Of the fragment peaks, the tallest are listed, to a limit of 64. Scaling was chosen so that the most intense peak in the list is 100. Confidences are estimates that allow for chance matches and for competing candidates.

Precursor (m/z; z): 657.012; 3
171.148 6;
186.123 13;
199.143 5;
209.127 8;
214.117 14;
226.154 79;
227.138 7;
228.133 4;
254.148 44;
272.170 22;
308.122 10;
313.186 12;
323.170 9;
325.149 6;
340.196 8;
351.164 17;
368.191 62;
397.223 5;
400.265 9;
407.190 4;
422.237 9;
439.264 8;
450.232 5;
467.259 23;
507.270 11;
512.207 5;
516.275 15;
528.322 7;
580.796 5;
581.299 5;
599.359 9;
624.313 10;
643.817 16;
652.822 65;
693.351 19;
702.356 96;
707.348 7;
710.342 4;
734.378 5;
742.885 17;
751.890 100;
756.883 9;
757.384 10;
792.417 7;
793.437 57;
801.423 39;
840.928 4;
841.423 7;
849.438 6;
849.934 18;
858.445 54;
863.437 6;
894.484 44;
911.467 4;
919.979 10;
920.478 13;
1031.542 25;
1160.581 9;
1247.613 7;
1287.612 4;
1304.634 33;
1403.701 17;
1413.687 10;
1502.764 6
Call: [+26.0157]-NLNVVVGSEHTHGAQKPR (50%)
Assigned peaks:
171.148 6 (VV-CO internal);
186.123 13 (NV-CO internal);
199.143 5 (VV internal);
209.127 8 (none);
214.117 14 (NV internal);
226.154 79 (a2);
227.138 7 (none);
228.133 4 (LN internal);
254.148 44 (b2);
272.170 22 (y2);
308.122 10 (none);
313.186 12 (NVV internal);
323.170 9 (none);
325.149 6 (none);
340.196 8 (a3);
351.164 17 (b3-NH3);
368.191 62 (b3);
397.223 5 (y7(2+));
400.265 9 (y3);
407.190 4 (none);
422.237 9 (none);
439.264 8 (a4);
450.232 5 (b4-NH3);
467.259 23 (b4);
507.270 11 (y9-H2O(2+));
512.207 5 (none);
516.275 15 (y9(2+));
528.322 7 (y4);
580.796 5 (y10(2+));
581.299 5 (y10(2+) iso1);
599.359 9 (y5);
624.313 10 (y11(2+));
643.817 16 (y12-H2O(2+));
652.822 65 (y12(2+));
693.351 19 (y13-H2O(2+));
702.356 96 (y13(2+));
707.348 7 (none);
710.342 4 (none);
734.378 5 (none);
742.885 17 (y14-H2O(2+));
751.890 100 (y14(2+));
756.883 9 (none);
757.384 10 (none);
792.417 7 (b8-NH3);
793.437 57 (y7);
801.423 39 (y15(2+));
840.928 4 (b16-NH3(2+));
841.423 7 (b16-NH3(2+) iso1);
849.438 6 (b16(2+));
849.934 18 (y16-NH3(2+));
858.445 54 (y16(2+));
863.437 6 (none);
894.484 44 (y8);
911.467 4 (none);
919.979 10 (none);
920.478 13 (b9-H2O);
1031.542 25 (y9);
1160.581 9 (y10);
1247.613 7 (y11);
1287.612 4 (y12-NH3);
1304.634 33 (y12);
1403.701 17 (y13);
1413.687 10 (none);
1502.764 6 (y14)

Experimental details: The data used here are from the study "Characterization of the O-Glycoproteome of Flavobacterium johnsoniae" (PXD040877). Species: Flavobacterium johnsoniae UW101. Recorded for this sample: strain: UW101; material: soluble fraction; extract: SDS-PAGE gel bands, trypsin digest. Enzyme: trypsin. The experiment used Orbitrap Fusion Lumos as its mass spectrometer.